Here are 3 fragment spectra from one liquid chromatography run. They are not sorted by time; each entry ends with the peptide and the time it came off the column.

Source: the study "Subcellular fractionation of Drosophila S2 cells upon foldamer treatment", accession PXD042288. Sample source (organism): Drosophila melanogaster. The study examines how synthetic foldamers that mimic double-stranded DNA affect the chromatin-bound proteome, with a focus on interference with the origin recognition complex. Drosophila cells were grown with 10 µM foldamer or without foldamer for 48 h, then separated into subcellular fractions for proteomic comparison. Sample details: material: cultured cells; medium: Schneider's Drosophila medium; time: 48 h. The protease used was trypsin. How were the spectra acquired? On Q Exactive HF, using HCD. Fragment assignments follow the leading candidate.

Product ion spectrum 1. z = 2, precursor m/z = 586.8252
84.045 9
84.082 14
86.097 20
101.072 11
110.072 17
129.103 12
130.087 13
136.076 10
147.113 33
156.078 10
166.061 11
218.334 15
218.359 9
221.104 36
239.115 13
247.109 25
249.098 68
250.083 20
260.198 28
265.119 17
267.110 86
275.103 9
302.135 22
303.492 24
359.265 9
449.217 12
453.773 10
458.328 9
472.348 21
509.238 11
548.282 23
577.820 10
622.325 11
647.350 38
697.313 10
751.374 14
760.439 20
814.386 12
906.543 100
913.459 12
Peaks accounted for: 84.045 immonium E-H2O | 84.082 immonium K-NH3 | 86.097 immonium L/I | 110.072 immonium H | 129.103 y1-H2O+ | 130.087 y1-NH3+ | 147.113 y1+ | 239.115 a2+ | 249.098 b2-H2O+ | 260.198 y2+ | 267.110 b2+ | 359.265 y3+ | 449.217 internal PDHV | 453.773 y8++ | 458.328 y4+ | 548.282 internal PDHVV | 577.820 precursor-H2O++ | 647.350 internal PDHVVV | 697.313 b6-H2O+ | 814.386 b7+ | 906.543 y8+ | 913.459 b8+
Rank 1: EHPDHVVVIK
Certainty: 0.99
Alternative assignments: none
RT: 27.6 min

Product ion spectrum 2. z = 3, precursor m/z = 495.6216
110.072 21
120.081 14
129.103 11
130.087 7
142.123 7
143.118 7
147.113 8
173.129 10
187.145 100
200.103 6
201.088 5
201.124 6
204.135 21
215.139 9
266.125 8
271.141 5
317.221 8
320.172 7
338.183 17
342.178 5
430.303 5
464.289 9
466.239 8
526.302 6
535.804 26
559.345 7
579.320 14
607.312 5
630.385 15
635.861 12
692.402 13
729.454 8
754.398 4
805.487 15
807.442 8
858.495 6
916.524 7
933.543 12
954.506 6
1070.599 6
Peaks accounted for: 110.072 immonium H | 120.081 immonium F | 129.103 y1-H2O+ | 130.087 y1-NH3+ | 147.113 y1+ | 173.129 internal IS-CO | 187.145 a2+ | 201.124 internal IS | 204.135 y2+ | 215.139 b2+ | 266.125 internal HQ | 317.221 y3+ | 320.172 internal SIH-H2O | 338.183 internal SIH | 464.289 y4+ | 466.239 internal SIHQ | 535.804 y9++ | 579.320 y5+ | 635.861 y11++ | 692.402 y6+ | 805.487 y7+ | 916.524 y8-NH3+ | 933.543 y8+ | 1070.599 y9+
Rank 1: TISIHQLIDFLGK
Certainty: 0.99
Alternative assignments: none
RT: 62.1 min

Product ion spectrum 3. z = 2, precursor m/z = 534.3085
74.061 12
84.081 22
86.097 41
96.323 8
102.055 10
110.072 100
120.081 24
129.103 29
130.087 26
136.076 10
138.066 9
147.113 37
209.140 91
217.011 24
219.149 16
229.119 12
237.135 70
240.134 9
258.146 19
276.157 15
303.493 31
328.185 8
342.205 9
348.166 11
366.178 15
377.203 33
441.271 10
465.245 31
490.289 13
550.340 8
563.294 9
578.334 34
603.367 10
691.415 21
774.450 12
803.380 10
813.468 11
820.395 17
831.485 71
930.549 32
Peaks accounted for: 74.061 immonium T | 84.081 immonium K-NH3 | 86.097 immonium L/I | 102.055 immonium E | 110.072 immonium H | 129.103 y1-H2O+ | 130.087 y1-NH3+ | 147.113 y1+ | 209.140 a2+ | 229.119 internal VE | 237.135 b2+ | 258.146 y2-H2O+ | 276.157 y2+ | 328.185 internal VEV | 342.205 internal EVI | 348.166 b3-H2O+ | 366.178 b3+ | 377.203 y3+ | 441.271 internal VEVI | 465.245 b4+ | 490.289 y4+ | 578.334 b5+ | 603.367 y5+ | 691.415 b6+ | 774.450 b7-H2O+ | 813.468 y7-H2O+ | 831.485 y7+ | 930.549 y8+
Rank 1: HVEVILTEK
Certainty: 0.99
Alternative assignments: none
RT: 32.4 min